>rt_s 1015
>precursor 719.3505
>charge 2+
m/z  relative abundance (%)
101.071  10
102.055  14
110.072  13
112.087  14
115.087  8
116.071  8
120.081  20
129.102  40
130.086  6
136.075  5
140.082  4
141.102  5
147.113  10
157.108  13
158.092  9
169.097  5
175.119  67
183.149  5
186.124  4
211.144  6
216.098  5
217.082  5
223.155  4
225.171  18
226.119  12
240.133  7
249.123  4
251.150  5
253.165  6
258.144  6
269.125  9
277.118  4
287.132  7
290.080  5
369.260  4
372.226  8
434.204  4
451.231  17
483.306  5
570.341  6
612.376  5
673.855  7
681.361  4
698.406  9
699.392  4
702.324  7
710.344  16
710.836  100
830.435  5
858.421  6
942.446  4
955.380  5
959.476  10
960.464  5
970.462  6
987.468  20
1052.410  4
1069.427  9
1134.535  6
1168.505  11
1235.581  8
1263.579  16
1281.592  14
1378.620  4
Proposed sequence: RLVNSQC[+57.0215]EFER
Match confidence: 99%
Modifications: carbamidomethylation on C7
Molecular formula: C59H96N20O20S
Calculated monoisotopic mass: 1436.6830 Da
Mass error: +2.4 ppm
Annotated peaks: 101.07 Q immonium | 102.06 E immonium | 112.09 R-NH3 immonium | 120.08 F immonium | 157.11 y1-H2O | 158.09 y1-NH3 | 175.12 y1 | 216.10 internal SQ | 249.12 internal EF-CO | 253.17 b2-NH3 | 277.12 internal EF | 287.13 y2-NH3 | 290.08 internal C[+57.0215]E | 369.26 b3 | 434.20 y3-NH3 | 451.23 y3 | 483.31 b4 | 570.34 b5 | 681.36 b6-NH3 | 698.41 b6 | 710.34 precursor-H2O++ | 710.84 precursor-NH3++ | 830.44 a7 | 858.42 b7 | 955.38 y7 | 959.48 a8 | 987.47 b8 | 1052.41 y8-NH3 | 1069.43 y8 | 1134.54 b9 | 1168.51 y9 | 1235.58 a10 | 1263.58 b10 | 1281.59 y10

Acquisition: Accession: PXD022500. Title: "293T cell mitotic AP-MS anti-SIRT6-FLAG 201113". The origin of the sample is Homo sapiens. Recorded for this sample: strain: HEK293T; material: cells; treatment: paclitaxel (mitotic arrest); time: mitosis; medium: DMEM with 10% fetal bovine serum; extract: anti-FLAG immunoprecipitation, in-gel digest. The protein sample was treated with trypsin for digestion. Which instrument and fragmentation? Q Exactive HF and HCD.